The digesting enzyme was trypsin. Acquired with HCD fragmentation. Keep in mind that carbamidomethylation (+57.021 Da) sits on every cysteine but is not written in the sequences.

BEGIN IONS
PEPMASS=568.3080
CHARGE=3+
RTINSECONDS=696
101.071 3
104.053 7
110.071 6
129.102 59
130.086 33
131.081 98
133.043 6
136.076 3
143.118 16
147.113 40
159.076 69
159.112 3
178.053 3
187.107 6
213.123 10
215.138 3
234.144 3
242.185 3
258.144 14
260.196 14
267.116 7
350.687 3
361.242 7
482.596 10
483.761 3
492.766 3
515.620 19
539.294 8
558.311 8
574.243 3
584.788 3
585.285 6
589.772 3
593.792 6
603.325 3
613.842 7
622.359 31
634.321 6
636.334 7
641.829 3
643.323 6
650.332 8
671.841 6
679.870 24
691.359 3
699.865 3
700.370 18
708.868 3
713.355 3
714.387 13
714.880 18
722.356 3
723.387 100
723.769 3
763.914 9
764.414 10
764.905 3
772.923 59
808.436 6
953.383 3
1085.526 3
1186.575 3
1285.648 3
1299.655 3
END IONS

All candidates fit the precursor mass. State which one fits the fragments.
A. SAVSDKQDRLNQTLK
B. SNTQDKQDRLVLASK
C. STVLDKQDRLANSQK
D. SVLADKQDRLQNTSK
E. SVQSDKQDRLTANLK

Answer: A, SAVSDKQDRLNQTLK. The number of matched b and y ions is 13 for A, 8 for B, 3 for C, 4 for D and 5 for E.

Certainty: 99%
Ions assigned: {"723.387": "y12++", "131.081": "a2", "159.076": "b2", "129.102": "y1-H2O", "772.923": "y13++", "147.113": "y1", "130.086": "y1-NH3", "622.359": "y10++", "679.870": "y11++", "515.620": "y13+++", "714.880": "y12-NH3++", "258.144": "b3", "260.196": "y2", "714.387": "y12-H2O++", "764.414": "y13-NH3++", "482.596": "y12+++", "763.914": "y13-H2O++", "539.294": "y14+++", "558.311": "y9++", "613.842": "y10-NH3++", "361.242": "y3", "187.107": "VS internal", "671.841": "b12++", "808.436": "y14++", "101.071": "imm(Q)", "713.355": "b13-H2O++", "215.138": "TL internal", "722.356": "b13++", "242.185": "y2-H2O", "159.112": "VS-CO internal"}